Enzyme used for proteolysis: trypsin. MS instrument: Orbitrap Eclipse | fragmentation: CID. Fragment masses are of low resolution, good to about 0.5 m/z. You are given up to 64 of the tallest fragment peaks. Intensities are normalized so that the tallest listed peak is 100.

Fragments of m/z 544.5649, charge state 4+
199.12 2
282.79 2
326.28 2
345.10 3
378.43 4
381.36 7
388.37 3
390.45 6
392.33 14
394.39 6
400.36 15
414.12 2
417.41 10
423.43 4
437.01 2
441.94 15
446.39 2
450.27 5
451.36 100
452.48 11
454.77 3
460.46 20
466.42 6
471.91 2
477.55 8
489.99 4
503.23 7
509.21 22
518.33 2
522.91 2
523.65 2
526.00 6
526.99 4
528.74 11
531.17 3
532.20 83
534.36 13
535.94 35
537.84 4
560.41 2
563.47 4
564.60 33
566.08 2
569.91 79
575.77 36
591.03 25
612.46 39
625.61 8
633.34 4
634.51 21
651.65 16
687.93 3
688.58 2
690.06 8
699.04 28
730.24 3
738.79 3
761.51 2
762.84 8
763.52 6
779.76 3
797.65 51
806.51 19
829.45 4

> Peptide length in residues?
It contains 16 residues.

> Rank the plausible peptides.
(+304.21)-HGGGGIVANLSEQSLK(+304.21)
Chance of being right: 99%
Could also be: none

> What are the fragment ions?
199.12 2 n/a
282.79 2 n/a
326.28 2 n/a
345.10 3 n/a
378.43 4 n/a
381.36 7 n/a
388.37 3 n/a
390.45 6 n/a
392.33 14 b6²⁺
394.39 6 n/a
400.36 15 n/a
414.12 2 n/a
417.41 10 n/a
423.43 4 n/a
437.01 2 n/a
441.94 15 b7²⁺
446.39 2 n/a
450.27 5 n/a
451.36 100 y1
452.48 11 y1 isotope
454.77 3 n/a
460.46 20 n/a
466.42 6 n/a
471.91 2 n/a
477.55 8 b8²⁺
489.99 4 n/a
503.23 7 n/a
509.21 22 n/a
518.33 2 n/a
522.91 2 n/a
523.65 2 n/a
526.00 6 n/a
526.99 4 n/a
528.74 11 n/a
531.17 3 n/a
532.20 83 n/a
534.36 13 b9²⁺
535.94 35 n/a
537.84 4 n/a
560.41 2 n/a
563.47 4 n/a
564.60 33 y2
566.08 2 n/a
569.91 79 n/a
575.77 36 n/a
591.03 25 b10²⁺
612.46 39 n/a
625.61 8 n/a
633.34 4 n/a
634.51 21 b11²⁺ or y3-NH3
651.65 16 y3
687.93 3 n/a
688.58 2 n/a
690.06 8 b12-H2O²⁺
699.04 28 b12²⁺
730.24 3 n/a
738.79 3 n/a
761.51 2 n/a
762.84 8 b13²⁺
763.52 6 n/a
779.76 3 y4
797.65 51 b14-H2O²⁺
806.51 19 b14²⁺
829.45 4 n/a

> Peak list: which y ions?
y1, y2, y3 and y4.

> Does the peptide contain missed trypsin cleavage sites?
No, none.

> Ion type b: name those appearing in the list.
b6, b7, b8, b9, b10, b12, b13 and b14.